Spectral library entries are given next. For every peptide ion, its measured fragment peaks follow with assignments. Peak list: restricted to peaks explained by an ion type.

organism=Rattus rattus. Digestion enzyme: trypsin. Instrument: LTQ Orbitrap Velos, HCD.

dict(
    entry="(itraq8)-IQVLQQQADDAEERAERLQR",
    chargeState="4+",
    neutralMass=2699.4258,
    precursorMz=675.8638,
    peakList={101.071: (316, "Imm-Q"), 175.119: (130, "y1"), 242.150: (147, "LQ internal"), 257.125: (59, "QQ internal"), 305.211: (133, "tag ion"), 310.186: (36, "y7(3+)"), 341.219: (37, "QVL internal"), 390.300: (45, "a1"), 416.264: (55, "y3"), 418.295: (654, "b1"), 419.894: (101, "y10(3+)"), 458.237: (92, "y11(3+)"), 464.775: (63, "y7(2+)"), 518.358: (59, "a2"), 520.788: (51, "y8-NH3(2+)"), 529.296: (79, "y8(2+)"), 546.354: (999, "b2"), 572.364: (39, "y4"), 617.427: (119, "a3"), 620.826: (166, "y10-NH3(2+)"), 629.337: (307, "y10(2+)"), 645.422: (801, "b3"), 677.849: (53, "y11-H2O(2+)"), 678.339: (147, "y11-NH3(2+)"), 686.850: (293, "y11(2+)"), 735.854: (57, "y12-NH3(2+)"), 744.360: (59, "y12(2+)"), 744.865: (68, "y12(2+) isotope"), 755.420: (36, "y6-NH3"), 758.508: (230, "b4"), 770.875: (44, "y13-H2O(2+)"), 771.374: (117, "y13-NH3(2+)"), 779.883: (175, "y13(2+)"), 834.906: (50, "y14-H2O(2+)"), 835.406: (95, "y14-NH3(2+)"), 835.898: (85, "y14-NH3(2+) isotope"), 843.913: (52, "y14(2+)"), 844.418: (68, "y14(2+) isotope"), 886.564: (88, "b5"), 898.934: (50, "y15-H2O(2+)"), 899.435: (141, "y15-NH3(2+)"), 907.938: (72, "y15(2+)"), 962.969: (35, "y16-H2O(2+)"), 963.459: (123, "y16-NH3(2+)"), 1020.006: (54, "y17-NH3(2+)")}
)
Posterior probability: 99%